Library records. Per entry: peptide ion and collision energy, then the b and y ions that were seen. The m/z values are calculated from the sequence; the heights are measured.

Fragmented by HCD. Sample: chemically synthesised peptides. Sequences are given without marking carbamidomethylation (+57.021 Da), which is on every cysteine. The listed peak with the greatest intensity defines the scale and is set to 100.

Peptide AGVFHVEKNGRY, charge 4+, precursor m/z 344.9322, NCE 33
mz:129.066 | height:8 | ion:b2
mz:182.081 | height:12 | ion:y1
mz:213.119 | height:3 | ion:y5^3
mz:228.134 | height:1 | ion:b3
mz:289.156 | height:3 | ion:y7^3
mz:319.174 | height:5 | ion:y5^2
mz:328.175 | height:3 | ion:b9^3
mz:334.842 | height:10 | ion:y8^3
mz:338.182 | height:5 | ion:y2
mz:347.182 | height:2 | ion:b10^3
mz:383.696 | height:3 | ion:y6^2
mz:383.865 | height:4 | ion:y9^3
mz:395.204 | height:46 | ion:y3
mz:433.230 | height:9 | ion:y7^2
mz:501.759 | height:65 | ion:y8^2
mz:509.247 | height:78 | ion:y4
mz:575.294 | height:28 | ion:y9^2
mz:637.342 | height:45 | ion:y5
mz:766.384 | height:93 | ion:y6
mz:865.453 | height:100 | ion:y7
mz:1002.512 | height:2 | ion:y8

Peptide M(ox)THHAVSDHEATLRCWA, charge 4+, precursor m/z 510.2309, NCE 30
mz:249.090 | height:13 | ion:b2
mz:262.108 | height:11 | ion:b4^2
mz:276.134 | height:10 | ion:y2
mz:297.626 | height:17 | ion:b5^2
mz:344.815 | height:27 | ion:b9^3
mz:386.149 | height:24 | ion:b3
mz:387.830 | height:65 | ion:b10^3
mz:411.509 | height:29 | ion:b11^3
mz:448.190 | height:27 | ion:b8^2
mz:449.203 | height:10 | ion:y11^3
mz:516.719 | height:44 | ion:b9^2
mz:523.208 | height:13 | ion:b4
mz:534.920 | height:12 | ion:b14^3
mz:551.591 | height:38 | ion:y14^3
mz:581.241 | height:22 | ion:b10^2
mz:588.263 | height:14 | ion:b15^3
mz:592.266 | height:26 | ion:y4
mz:597.278 | height:56 | ion:y15^3
mz:630.960 | height:12 | ion:y16^3
mz:673.301 | height:51 | ion:y11^2
mz:705.350 | height:59 | ion:y5
mz:722.836 | height:35 | ion:y12^2
mz:758.354 | height:35 | ion:y13^2
mz:806.398 | height:91 | ion:y6
mz:826.884 | height:18 | ion:y14^2
mz:877.435 | height:100 | ion:y7
mz:895.373 | height:20 | ion:b8
mz:1006.477 | height:18 | ion:y8

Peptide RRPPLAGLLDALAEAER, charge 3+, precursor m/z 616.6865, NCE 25
mz:175.119 | height:15 | ion:y1
mz:188.103 | height:1 | ion:y3^2
mz:310.703 | height:2 | ion:b5^2
mz:313.210 | height:3 | ion:b2
mz:346.222 | height:2 | ion:b6^2
mz:374.732 | height:3 | ion:b7^2
mz:375.199 | height:14 | ion:y3
mz:431.275 | height:6 | ion:b8^2
mz:487.817 | height:15 | ion:b9^2
mz:504.241 | height:5 | ion:y4
mz:545.330 | height:100 | ion:b10^2
mz:575.278 | height:9 | ion:y5
mz:580.849 | height:8 | ion:b11^2
mz:637.391 | height:12 | ion:b12^2
mz:672.909 | height:3 | ion:b13^2
mz:688.362 | height:6 | ion:y6
mz:737.430 | height:25 | ion:b14^2
mz:759.400 | height:43 | ion:y7
mz:768.425 | height:8 | ion:y15^2
mz:772.949 | height:7 | ion:b15^2
mz:837.470 | height:24 | ion:b16^2
mz:846.476 | height:2 | ion:y16^2
mz:874.427 | height:11 | ion:y8
mz:987.511 | height:4 | ion:y9

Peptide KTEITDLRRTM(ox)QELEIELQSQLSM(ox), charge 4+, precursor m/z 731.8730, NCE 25
mz:166.053 | height:100 | ion:y1
mz:253.085 | height:74 | ion:y2
mz:366.169 | height:16 | ion:y3
mz:494.228 | height:3 | ion:y4
mz:581.260 | height:4 | ion:y5
mz:620.988 | height:3 | ion:b15^3
mz:658.682 | height:5 | ion:b16^3
mz:688.351 | height:9 | ion:b6
mz:701.697 | height:31 | ion:b17^3
mz:739.391 | height:9 | ion:b18^3
mz:745.393 | height:9 | ion:b12^2
mz:782.077 | height:16 | ion:b19^3
mz:811.088 | height:12 | ion:b20^3
mz:853.774 | height:9 | ion:b21^3
mz:891.469 | height:8 | ion:b22^3
mz:920.480 | height:8 | ion:b23^3
mz:930.978 | height:6 | ion:b15^2
mz:957.536 | height:2 | ion:b8
mz:987.520 | height:6 | ion:b16^2
mz:1052.041 | height:19 | ion:b17^2
mz:1108.583 | height:12 | ion:b18^2
mz:1172.612 | height:6 | ion:b19^2
mz:1216.129 | height:3 | ion:b20^2
mz:1280.158 | height:4 | ion:b21^2

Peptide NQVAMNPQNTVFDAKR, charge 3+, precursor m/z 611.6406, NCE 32
mz:175.119 | height:18 | ion:y1
mz:243.109 | height:85 | ion:b2
mz:303.214 | height:3 | ion:y2
mz:318.677 | height:3 | ion:y5^2
mz:342.177 | height:33 | ion:b3
mz:368.211 | height:3 | ion:y6^2
mz:374.251 | height:21 | ion:y3
mz:413.214 | height:11 | ion:b4
mz:489.278 | height:13 | ion:y4
mz:539.786 | height:4 | ion:y9^2
mz:544.255 | height:4 | ion:b5
mz:588.312 | height:100 | ion:y10^2
mz:636.346 | height:44 | ion:y5
mz:645.333 | height:33 | ion:y11^2
mz:658.298 | height:4 | ion:b6
mz:710.854 | height:11 | ion:y12^2
mz:735.415 | height:22 | ion:y6
mz:746.372 | height:20 | ion:y13^2
mz:795.906 | height:14 | ion:y14^2
mz:836.462 | height:20 | ion:y7
mz:883.409 | height:1 | ion:b8
mz:950.505 | height:38 | ion:y8
mz:1078.564 | height:6 | ion:y9
mz:1175.617 | height:34 | ion:y10
mz:1289.660 | height:5 | ion:y11
mz:1420.700 | height:1 | ion:y12